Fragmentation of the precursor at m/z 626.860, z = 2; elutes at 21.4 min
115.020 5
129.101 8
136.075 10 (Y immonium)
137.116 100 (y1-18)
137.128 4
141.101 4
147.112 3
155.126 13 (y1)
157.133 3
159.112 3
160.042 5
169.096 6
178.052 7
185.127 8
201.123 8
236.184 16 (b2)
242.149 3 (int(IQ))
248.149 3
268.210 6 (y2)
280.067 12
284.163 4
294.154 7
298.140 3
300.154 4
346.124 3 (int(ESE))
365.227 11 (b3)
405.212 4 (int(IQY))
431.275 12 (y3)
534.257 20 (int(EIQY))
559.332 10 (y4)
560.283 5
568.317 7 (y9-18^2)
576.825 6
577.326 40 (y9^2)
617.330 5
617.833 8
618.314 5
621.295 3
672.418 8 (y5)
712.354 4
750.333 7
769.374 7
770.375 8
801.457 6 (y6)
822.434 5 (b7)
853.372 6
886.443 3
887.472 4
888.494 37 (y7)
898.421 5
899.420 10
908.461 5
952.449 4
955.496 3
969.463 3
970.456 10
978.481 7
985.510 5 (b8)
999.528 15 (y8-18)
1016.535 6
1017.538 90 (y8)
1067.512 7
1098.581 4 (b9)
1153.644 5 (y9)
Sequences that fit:
  VK(+8)ESEIQYLK(+8) (prob. 0.99)
Molecular formula: C44[13C]12H93N9[15N]4O18
Calculated mass: 1251.7046 Da
Intensity explained: 65%
Bond coverage: 9 of 9
Source protein: Myosin phosphatase Rho-interacting protein (MPRIP, Q6WCQ1)
Residues: 908-917
Protein's organism: Homo sapiens
Stretches of unproven order: none

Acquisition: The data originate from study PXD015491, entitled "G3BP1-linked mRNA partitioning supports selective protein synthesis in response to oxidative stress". Biological source: Homo sapiens. The study asks how the stress granule nucleator G3BP1 partitions mRNAs and proteins under arsenite-induced oxidative stress in prostate cancer PC-3 cells. For proteomics, APEX proximity labelling compared heavy SILAC cells expressing APEX-G3BP1 with light SILAC cells expressing empty APEX vector, with or without arsenite. Biotinylated proteins were pulled down with streptavidin and the light and heavy samples were mixed per run. Sample details: strain: PC-3; material: cells; extract: streptavidin pull-down of APEX-biotinylated proteins; silac mix: light empty-vector APEX control and heavy APEX-G3BP1. The peptides come from proteins digested with trypsin. Spectra from Orbitrap Fusion Lumos, fragmentation method HCD.